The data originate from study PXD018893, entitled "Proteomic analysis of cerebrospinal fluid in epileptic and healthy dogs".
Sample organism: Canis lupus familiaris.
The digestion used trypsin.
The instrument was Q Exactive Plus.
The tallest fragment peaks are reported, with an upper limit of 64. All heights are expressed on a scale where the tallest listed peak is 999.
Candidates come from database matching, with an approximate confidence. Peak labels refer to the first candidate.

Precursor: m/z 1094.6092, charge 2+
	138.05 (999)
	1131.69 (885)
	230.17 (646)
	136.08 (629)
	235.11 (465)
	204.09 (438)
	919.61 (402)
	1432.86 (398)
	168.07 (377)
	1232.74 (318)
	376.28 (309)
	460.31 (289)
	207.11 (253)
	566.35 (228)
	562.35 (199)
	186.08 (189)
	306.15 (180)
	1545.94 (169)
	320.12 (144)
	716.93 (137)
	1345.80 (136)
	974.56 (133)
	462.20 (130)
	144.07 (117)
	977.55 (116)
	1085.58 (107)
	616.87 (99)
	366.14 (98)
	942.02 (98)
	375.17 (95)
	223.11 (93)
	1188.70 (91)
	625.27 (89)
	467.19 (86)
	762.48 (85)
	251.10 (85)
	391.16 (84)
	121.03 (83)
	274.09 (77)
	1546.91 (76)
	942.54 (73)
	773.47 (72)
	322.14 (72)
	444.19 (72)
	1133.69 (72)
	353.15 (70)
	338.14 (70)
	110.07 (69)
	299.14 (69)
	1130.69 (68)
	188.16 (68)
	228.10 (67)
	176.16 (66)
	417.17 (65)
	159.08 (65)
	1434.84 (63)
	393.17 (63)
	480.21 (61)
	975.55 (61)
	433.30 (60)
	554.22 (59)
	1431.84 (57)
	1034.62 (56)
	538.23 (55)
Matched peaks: y5 (1131.69); intact tag (230.17); immonium Y (136.08); b2 (235.11); y3 (919.61); y8 (1432.86); y6 (1232.74); y1 (376.28); a2 (207.11); y2 (562.35); b3 (306.15); y9 (1545.94); y8(2+) (716.93); b5-H2O (462.20); y13(2+) (977.55); y12(2+) (942.02); b4-H2O (375.17); int SY-CO (223.11); b6-H2O (625.27); int SY (251.10); y9(2+) (773.47); int AS (159.08); b4 (393.17); b5 (480.21)
Candidates, best first:
* YAASSYLSLTPDK[+229.1629]WK[+229.1629] - 99%
Chemical formula: C97[13C]8H160N20[15N]2O28; Mass error: +2.6 ppm; Intensity explained: 53%; Cleavages seen: 11 of 14; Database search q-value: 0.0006; Neutral mass: 2187.204 Da; Order not fixed by the main ion series: Y1-A2, S8-L9, P11-D12